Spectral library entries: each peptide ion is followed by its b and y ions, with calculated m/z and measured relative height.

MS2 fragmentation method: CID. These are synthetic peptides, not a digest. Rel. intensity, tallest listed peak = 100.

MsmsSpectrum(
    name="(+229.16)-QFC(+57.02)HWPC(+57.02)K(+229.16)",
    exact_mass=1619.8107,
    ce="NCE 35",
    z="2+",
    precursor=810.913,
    mzs=np.array([358.2288, 376.2757, 478.7523, 505.2972, 536.3064, 632.3019, 633.3591, 665.3278, 802.3868, 819.4385, 956.4974, 988.4661, 1116.5281, 1245.5494, 1263.5964]),
    intensities=np.array([9, 11, 1, 8, 6, 6, 100, 15, 25, 18, 9, 46, 7, 2, 11]),
    ion=["b1", "y1", "y5 2+", "b2", "y2", "y7 2+", "y3", "b3", "b4", "y4", "y5", "b5", "y6", "b7", "y7"]
)

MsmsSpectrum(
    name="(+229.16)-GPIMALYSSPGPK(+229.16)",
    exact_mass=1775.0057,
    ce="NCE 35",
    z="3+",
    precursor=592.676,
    mzs=np.array([376.2757, 473.3285, 530.3500, 627.4027, 628.3690, 812.4902, 1149.6176]),
    intensities=np.array([29, 29, 29, 100, 29, 14, 14]),
    ion=["y1", "y2", "y3", "y4", "b4", "b6", "b9"]
)

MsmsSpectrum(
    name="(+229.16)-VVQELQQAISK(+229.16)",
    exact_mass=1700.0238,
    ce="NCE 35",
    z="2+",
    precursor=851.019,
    mzs=np.array([329.2386, 376.2757, 428.3070, 463.3078, 556.3656, 576.3918, 637.3693, 647.4290, 685.4082, 686.9035, 775.4875, 798.4922, 903.5461, 926.5508, 1016.6302, 1054.6094, 1125.6465, 1145.6727, 1238.7306, 1273.7313, 1325.7626, 1372.7998]),
    intensities=np.array([43, 28, 44, 100, 42, 56, 1, 72, 99, 6, 61, 71, 56, 71, 79, 69, 82, 54, 80, 66, 25, 87]),
    ion=["b1", "y1", "b2", "y2", "b3", "y3", "y9 2+", "y4", "b4", "y10 2+", "y5", "b5", "y6", "b6", "y7", "b7", "b8", "y8", "b9", "y9", "b10", "y10"]
)

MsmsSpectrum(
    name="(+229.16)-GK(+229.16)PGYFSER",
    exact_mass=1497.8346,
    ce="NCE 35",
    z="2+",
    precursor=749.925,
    mzs=np.array([287.1917, 304.1616, 391.1936, 399.7655, 481.2972, 538.2620, 554.8314, 598.3474, 606.8323, 644.4496, 662.8687, 701.3253, 758.3468, 798.5238, 855.3995, 961.5871, 1108.6555, 1195.6876, 1212.6575, 1324.7301]),
    intensities=np.array([4, 5, 4, 3, 14, 8, 16, 16, 7, 72, 50, 5, 4, 5, 100, 12, 10, 8, 4, 57]),
    ion=["b1", "y2", "y3", "b4 2+", "b5 2+", "y4", "b6 2+", "b7 2+", "y8 2+", "b2", "b8 2+", "y5", "y6", "b4", "y7", "b5", "b6", "b7", "y8", "b8"]
)

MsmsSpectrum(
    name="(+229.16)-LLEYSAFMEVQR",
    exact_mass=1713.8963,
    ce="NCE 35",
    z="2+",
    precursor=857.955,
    mzs=np.array([303.1775, 343.2543, 402.2459, 456.3383, 531.2885, 565.7686, 585.3809, 630.2899, 662.3290, 686.8319, 748.4443, 809.3975, 835.4763, 880.4346, 906.5134, 967.4666, 1053.5818, 1130.5299, 1184.6223, 1259.5725, 1313.6649, 1372.6566, 1412.7333, 1540.7919]),
    intensities=np.array([3, 54, 21, 41, 5, 8, 85, 5, 10, 10, 38, 69, 69, 46, 44, 56, 44, 100, 23, 56, 49, 77, 21, 31]),
    ion=["y2", "b1", "y3", "b2", "y4", "y9 2+", "b3", "y10 2+", "y5", "y11 2+", "b4", "y6", "b5", "y7", "b6", "y8", "b7", "y9", "b8", "y10", "b9", "y11", "b10", "b11"]
)

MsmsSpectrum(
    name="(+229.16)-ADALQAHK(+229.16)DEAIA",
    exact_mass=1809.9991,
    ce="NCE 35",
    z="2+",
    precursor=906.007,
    mzs=np.array([301.2073, 416.2343, 487.2714, 600.3555, 606.3327, 647.3876, 662.8748, 698.3933, 704.9011, 728.4140, 755.9068, 769.4224, 799.4511, 804.9409, 861.4830, 875.5035, 936.5101, 1012.5625, 1083.5996, 1211.6582, 1324.7422, 1395.7793, 1510.8063]),
    intensities=np.array([3, 28, 9, 14, 1, 17, 3, 2, 100, 18, 10, 57, 16, 100, 74, 15, 7, 18, 13, 6, 5, 15, 3]),
    ion=["b1", "b2", "b3", "b4", "y9 2+", "b8 2+", "y10 2+", "y11 2+", "b9 2+", "b5", "y12 2+", "b10 2+", "b6", "b11 2+", "b12 2+", "y6", "b7", "y7", "y8", "y9", "y10", "y11", "y12"]
)

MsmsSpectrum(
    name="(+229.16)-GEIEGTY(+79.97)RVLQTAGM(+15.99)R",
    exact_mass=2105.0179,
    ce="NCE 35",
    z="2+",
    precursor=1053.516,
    mzs=np.array([379.1758, 416.2343, 446.2395, 450.2129, 529.3184, 551.2606, 608.2841, 657.8182, 658.3609, 679.3192, 714.3603, 715.3824, 724.8394, 778.3896, 789.3607, 792.4033, 816.4301, 828.9135, 845.9028, 864.4320, 891.4717, 892.9427, 910.4241, 966.4604, 1215.5608, 1290.6024, 1314.6293, 1391.6501, 1427.7133, 1448.6716, 1555.7719, 1577.7141, 1656.8196, 1690.7982, 1727.8567, 1784.8782, 1819.8408, 1931.9136]),
    intensities=np.array([4, 28, 1, 7, 20, 9, 1, 10, 100, 8, 5, 8, 2, 5, 2, 12, 7, 4, 7, 4, 11, 7, 4, 15, 9, 4, 8, 2, 20, 52, 15, 8, 5, 7, 4, 3, 3, 6]),
    ion=["y3", "b2", "y8 2+", "y4", "b3", "y5", "b8 2+", "b9 2+", "b4", "y6", "b10 2+", "b5", "y12 2+", "b11 2+", "y13 2+", "y7", "b6", "b12 2+", "y14 2+", "b13 2+", "y8", "b14 2+", "y15 2+", "b15 2+", "b8", "y10", "b9", "y11", "b10", "y12", "b11", "y13", "b12", "y14", "b13", "b14", "y15", "b15"]
)

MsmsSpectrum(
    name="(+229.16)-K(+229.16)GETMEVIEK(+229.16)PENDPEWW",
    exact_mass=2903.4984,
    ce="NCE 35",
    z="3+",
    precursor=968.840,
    mzs=np.array([387.2497, 391.1765, 437.7736, 503.2938, 567.8151, 587.4281, 617.2719, 673.8914, 738.4127, 773.4922, 846.3417, 885.9487, 917.0416, 1030.0892, 1066.5140, 1072.4370, 1087.1107, 1134.6229, 1144.6241, 1193.1506, 1233.6913, 1257.6719, 1346.7754, 1350.7115, 1429.6949, 1475.8180, 1558.7375, 1671.8217]),
    intensities=np.array([1, 5, 2, 2, 10, 1, 34, 8, 17, 1, 1, 6, 92, 11, 1, 29, 12, 3, 100, 1, 2, 41, 2, 5, 5, 3, 2, 1]),
    ion=["b3 2+", "y2", "b4 2+", "b5 2+", "b6 2+", "b1", "y4", "b8 2+", "b9 2+", "b3", "y6", "y12 2+", "b10 2+", "b12 2+", "y15 2+", "y8", "b13 2+", "b6", "b14 2+", "b15 2+", "b7", "b16 2+", "b8", "b17 2+", "y9", "b9", "y10", "y11"]
)

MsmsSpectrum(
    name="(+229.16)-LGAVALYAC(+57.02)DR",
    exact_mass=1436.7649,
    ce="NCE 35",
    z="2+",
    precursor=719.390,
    mzs=np.array([290.1459, 342.6421, 343.2543, 399.1842, 400.2757, 434.7027, 450.1765, 471.3128, 521.2137, 570.3813, 641.4184, 684.2770, 754.5024, 797.3610, 868.3982, 917.5658, 967.4666, 988.6029, 1038.5037, 1095.5251, 1148.6335, 1263.6605]),
    intensities=np.array([4, 2, 34, 2, 24, 1, 6, 53, 16, 56, 59, 31, 68, 26, 64, 45, 39, 31, 20, 100, 7, 79]),
    ion=["y2", "y5 2+", "b1", "y6 2+", "b2", "y7 2+", "y3", "b3", "y4", "b4", "b5", "y5", "b6", "y6", "y7", "b7", "y8", "b8", "y9", "y10", "b9", "b10"]
)

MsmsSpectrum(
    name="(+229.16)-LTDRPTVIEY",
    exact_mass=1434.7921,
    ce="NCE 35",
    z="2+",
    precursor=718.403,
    mzs=np.array([311.1237, 343.2543, 424.2078, 444.3019, 457.2689, 506.8031, 523.2762, 547.2798, 559.3289, 563.3451, 627.8664, 877.4778, 913.5305, 992.5048, 1012.5989, 1093.5524, 1125.6830, 1254.7255]),
    intensities=np.array([1, 10, 1, 3, 4, 12, 1, 3, 35, 24, 100, 25, 1, 2, 3, 10, 6, 2]),
    ion=["y2", "b1", "y3", "b2", "b6 2+", "b7 2+", "y4", "y9 2+", "b3", "b8 2+", "b9 2+", "y7", "b6", "y8", "b7", "y9", "b8", "b9"]
)

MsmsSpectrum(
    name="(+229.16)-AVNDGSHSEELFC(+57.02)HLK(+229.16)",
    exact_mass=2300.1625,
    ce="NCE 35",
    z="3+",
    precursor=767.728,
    mzs=np.array([301.2073, 313.7130, 376.2757, 393.7283, 400.2757, 455.7326, 467.2625, 489.3598, 499.2487, 514.3187, 523.8046, 563.7700, 588.3259, 626.4187, 628.2913, 629.3456, 652.8472, 684.8333, 686.3671, 696.3632, 758.3675, 773.3991, 786.4493, 808.4086, 836.9194, 838.3828, 894.4329, 906.9123, 910.4580, 933.5178, 951.4543, 963.4543, 997.4901, 1000.9885, 1046.6018, 1126.5326, 1175.6444, 1255.5752, 1304.6870, 1368.6593, 1391.7190, 1515.7277, 1675.7583]),
    intensities=np.array([29, 7, 89, 5, 4, 10, 6, 41, 14, 4, 8, 22, 8, 44, 100, 58, 6, 41, 6, 13, 24, 16, 40, 2, 51, 27, 5, 35, 15, 40, 7, 30, 4, 6, 32, 7, 14, 7, 26, 4, 4, 5, 1]),
    ion=["b1", "y3 2+", "y1", "y4 2+", "b2", "b7 2+", "y5 2+", "y2", "b8 2+", "b3", "y6 2+", "b9 2+", "y7 2+", "y3", "b10 2+", "b4", "y8 2+", "b11 2+", "b5", "y9 2+", "b12 2+", "b6", "y4", "y11 2+", "y12 2+", "b13 2+", "y13 2+", "b14 2+", "b7", "y5", "y14 2+", "b15 2+", "b8", "y15 2+", "y6", "b9", "y7", "b10", "y8", "b11", "y9", "b12", "b13"]
)

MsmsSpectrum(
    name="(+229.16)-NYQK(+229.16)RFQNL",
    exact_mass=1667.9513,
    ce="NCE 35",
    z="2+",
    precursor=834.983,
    mzs=np.array([344.2131, 496.8001, 507.2765, 517.8190, 574.8506, 635.3350, 648.3849, 663.3800, 677.3729, 712.4142, 769.4356, 992.5930, 1034.6309, 1162.6895, 1295.7625, 1325.7527]),
    intensities=np.array([6, 1, 3, 2, 14, 6, 5, 9, 6, 22, 100, 4, 4, 2, 2, 5]),
    ion=["b1", "b4 2+", "b2", "y6 2+", "b5 2+", "b3", "b6 2+", "y8 2+", "y5", "b7 2+", "b8 2+", "b4", "y6", "y7", "b6", "y8"]
)

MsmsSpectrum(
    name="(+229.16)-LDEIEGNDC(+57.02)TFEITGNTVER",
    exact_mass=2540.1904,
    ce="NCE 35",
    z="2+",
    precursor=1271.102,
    mzs=np.array([458.2812, 504.2776, 587.3238, 633.8199, 675.3420, 700.4079, 713.8352, 771.3486, 776.3897, 828.3701, 829.4504, 856.8809, 886.4719, 889.4738, 1000.5148, 1018.5164, 1115.5417, 1165.5848, 1275.5724, 1376.6201, 1426.6631, 1523.6886, 1541.6901, 1652.7311, 1655.7330, 1712.7544, 1765.8152, 1841.7970, 1866.8629, 1923.8844, 1954.8811]),
    intensities=np.array([38, 1, 40, 2, 11, 26, 2, 2, 26, 2, 41, 2, 7, 34, 20, 22, 94, 12, 4, 5, 100, 17, 14, 35, 12, 57, 27, 25, 9, 4, 16]),
    ion=["b2", "y4", "b3", "y11 2+", "y6", "b4", "y12 2+", "y13 2+", "y7", "y14 2+", "b5", "y15 2+", "b6", "y8", "b7", "y9", "b8", "y10", "b9", "b10", "y12", "b11", "y13", "b12", "y14", "y15", "b13", "y16", "b14", "b15", "y17"]
)